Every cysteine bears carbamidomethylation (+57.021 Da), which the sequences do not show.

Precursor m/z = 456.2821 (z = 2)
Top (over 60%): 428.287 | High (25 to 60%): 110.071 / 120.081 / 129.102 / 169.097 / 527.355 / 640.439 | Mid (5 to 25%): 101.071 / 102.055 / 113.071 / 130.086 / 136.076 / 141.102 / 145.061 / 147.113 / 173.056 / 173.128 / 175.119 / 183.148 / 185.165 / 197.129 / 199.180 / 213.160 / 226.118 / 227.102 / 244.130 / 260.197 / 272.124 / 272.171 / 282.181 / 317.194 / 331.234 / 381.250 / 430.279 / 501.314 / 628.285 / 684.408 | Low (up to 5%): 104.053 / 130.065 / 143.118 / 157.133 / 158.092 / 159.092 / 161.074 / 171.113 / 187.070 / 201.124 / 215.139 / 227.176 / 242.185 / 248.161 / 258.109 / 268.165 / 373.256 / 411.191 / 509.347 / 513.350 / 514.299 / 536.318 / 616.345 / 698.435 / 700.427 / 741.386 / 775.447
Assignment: DGVIVPALK
Certainty: 99%
Alternatives: nothing close
Elemental formula: C42H74N10O12
Error: +1.0 ppm
Matched intensity: 48%
Bonds covered: 7 of 8
Source protein: Adenylosuccinate lyase (purB, Q1LJ47)
Residues: 142-150
Taxon: Cupriavidus metallidurans
Measured neutral mass: 910.550 Da
Order not shown by the fragments: D1-G2
Marked peaks: y(4) at 428.287; y(1)-H2O at 129.102; y(6) at 640.439; y(5) at 527.355; b(3) at 272.124; int(PAL) at 282.181; b(2) at 173.056; y(2) at 260.197; y(1) at 147.113; a(3) at 244.130; a(2) at 145.061; int(IVPA) at 381.250; y(1)-NH3 at 130.086; y(3) at 331.234; int(VPA) at 268.165; y(2)-H2O at 242.185

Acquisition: Material from Cupriavidus metallidurans CH34 was analysed. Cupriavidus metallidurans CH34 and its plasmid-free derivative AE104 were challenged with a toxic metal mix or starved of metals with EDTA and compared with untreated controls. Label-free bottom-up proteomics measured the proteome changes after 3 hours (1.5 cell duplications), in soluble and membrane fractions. The sample: medium: Tris-buffered mineral salt medium with sodium gluconate. The digestion used trypsin. Instrument: Orbitrap Exploris 480, HCD.